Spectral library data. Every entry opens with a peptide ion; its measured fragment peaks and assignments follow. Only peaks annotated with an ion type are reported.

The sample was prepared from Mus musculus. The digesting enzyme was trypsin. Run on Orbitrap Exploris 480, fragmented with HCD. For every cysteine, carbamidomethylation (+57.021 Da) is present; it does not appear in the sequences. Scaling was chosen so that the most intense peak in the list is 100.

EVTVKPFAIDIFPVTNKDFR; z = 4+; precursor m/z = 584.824
-----
120.081[83%] immonium F;
169.133[23%] int(PV-28);
175.119[9%] y1;
197.128[11%] int(PV);
201.123[99%] a2;
211.108[7%] b2-18;
217.134[14%] int(PF-28);
229.118[35%] b2;
245.128[17%] int(PF);
300.155[6%] int(AID);
312.154[11%] b3-18;
316.165[23%] int(PFA);
322.187[85%] y2;
342.202[4%] int(IDI);
373.224[6%] int(KPF);
390.704[6%] y6^2;
411.224[8%] b4-18;
429.248[6%] int(PFAI);
437.209[6%] y3;
440.238[7%] y7^2;
444.260[33%] int(KPFA);
479.760[6%] y8-18^2;
480.259[6%] y8-18^2 13C;
488.763[66%] y8^2;
544.274[14%] int(PFAID);
562.297[29%] y9^2;
565.310[7%] y4;
636.373[4%] b6-18;
655.339[15%] int(PVTNKD);
672.371[13%] b18^3;
676.356[9%] y11^2;
679.352[13%] y5;
780.399[49%] y6;
783.437[11%] b7-18;
854.478[12%] b8-18;
872.488[14%] b8;
879.467[21%] y7;
959.504[7%] y8-17;
976.520[100%] y8;
1082.591[7%] b10-18;
1123.582[17%] y9
-----
Estimated confidence: probable